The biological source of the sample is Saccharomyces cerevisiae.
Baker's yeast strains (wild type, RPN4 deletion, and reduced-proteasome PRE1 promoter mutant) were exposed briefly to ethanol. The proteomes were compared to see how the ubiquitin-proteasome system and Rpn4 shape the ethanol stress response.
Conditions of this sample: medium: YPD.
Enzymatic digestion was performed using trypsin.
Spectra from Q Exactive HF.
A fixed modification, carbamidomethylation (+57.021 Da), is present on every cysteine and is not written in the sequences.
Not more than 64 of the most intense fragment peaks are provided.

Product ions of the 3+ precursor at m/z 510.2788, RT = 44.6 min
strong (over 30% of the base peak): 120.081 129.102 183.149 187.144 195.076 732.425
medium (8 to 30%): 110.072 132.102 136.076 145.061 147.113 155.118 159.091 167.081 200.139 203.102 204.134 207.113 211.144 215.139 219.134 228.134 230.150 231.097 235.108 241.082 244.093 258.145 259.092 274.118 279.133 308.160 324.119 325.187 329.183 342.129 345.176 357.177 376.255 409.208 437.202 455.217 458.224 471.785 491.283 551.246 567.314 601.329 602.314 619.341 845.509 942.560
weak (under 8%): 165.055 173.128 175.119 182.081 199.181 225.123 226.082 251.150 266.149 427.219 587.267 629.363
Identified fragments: {"y1-H2O+": 129.10, "y1+": 147.11, "a2+": 231.10, "b2-H2O+": 241.08, "b2+": 259.09, "internal LNP": 325.19, "internal TLN": 329.18, "b3-H2O+": 342.13, "internal DTK": 345.18, "internal IQD": 357.18, "y3+": 376.26, "b4-H2O+": 455.22, "internal ETLN": 458.22, "y8++": 471.79, "y4+": 491.28, "internal PIIQD": 567.31, "b5+": 587.27, "y5-H2O+": 601.33, "y5-NH3+": 602.31, "y5+": 619.34, "y6+": 732.43, "y7+": 845.51, "y8+": 942.56}
Likeliest peptide: EETLNPIIQDTKK - 0.99
Molecular formula: C66H113N17O24
Precursor error: +0.1 ppm
Cleavages seen: 8 of 12
From protein: Inorganic pyrophosphatase (IPP1, P00817)
Location: 63-75
Organism: Saccharomyces cerevisiae
Residues the ladder does not order: T3-N5, T11-K12